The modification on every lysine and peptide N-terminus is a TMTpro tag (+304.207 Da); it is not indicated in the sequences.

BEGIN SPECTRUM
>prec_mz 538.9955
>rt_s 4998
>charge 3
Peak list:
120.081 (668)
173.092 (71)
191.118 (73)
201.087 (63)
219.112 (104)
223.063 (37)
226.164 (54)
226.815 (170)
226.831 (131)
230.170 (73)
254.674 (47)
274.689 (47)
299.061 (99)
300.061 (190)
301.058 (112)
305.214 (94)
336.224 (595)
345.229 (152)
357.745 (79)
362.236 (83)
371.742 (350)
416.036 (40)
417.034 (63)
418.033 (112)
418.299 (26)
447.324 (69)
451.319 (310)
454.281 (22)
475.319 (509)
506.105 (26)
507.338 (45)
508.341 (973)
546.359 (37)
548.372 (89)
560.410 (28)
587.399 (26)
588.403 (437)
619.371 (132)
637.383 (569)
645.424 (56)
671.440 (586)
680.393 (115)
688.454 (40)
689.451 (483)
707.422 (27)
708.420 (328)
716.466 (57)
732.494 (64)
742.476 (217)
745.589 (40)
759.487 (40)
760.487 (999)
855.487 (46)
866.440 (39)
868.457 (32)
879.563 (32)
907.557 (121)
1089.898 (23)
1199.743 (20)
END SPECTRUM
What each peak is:
  451.319 y1
  226.164 y1^2+
  508.341 y2
  254.674 y2^2+
  637.383 y3
  708.420 y4
  855.487 y5
  362.236 b1
  475.319 b2
  588.403 b3
  689.451 b4
  760.487 b5
  907.557 b6
  619.371 y3-H2O
  671.440 b4-H2O
  742.476 b5-H2O
  447.324 a2
  560.410 a3
  732.494 a5
  879.563 a6
  173.092 int. TA
  191.118 int. AF-CO
  201.087 int. AE
  219.112 int. AF
  120.081 F immonium
  305.214 whole tag
Rank 1: GLLTAFAEGK - confident, 99%
Theoretical neutral mass: 1613.9638 Da; Mass error: +0.5 ppm; Matched intensity: 70%; Bond coverage: 9 of 9; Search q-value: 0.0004; Neutral mass: 1613.965 Da

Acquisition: Protein digestion was performed with trypsin. Mass spectrometer: Orbitrap Fusion Lumos.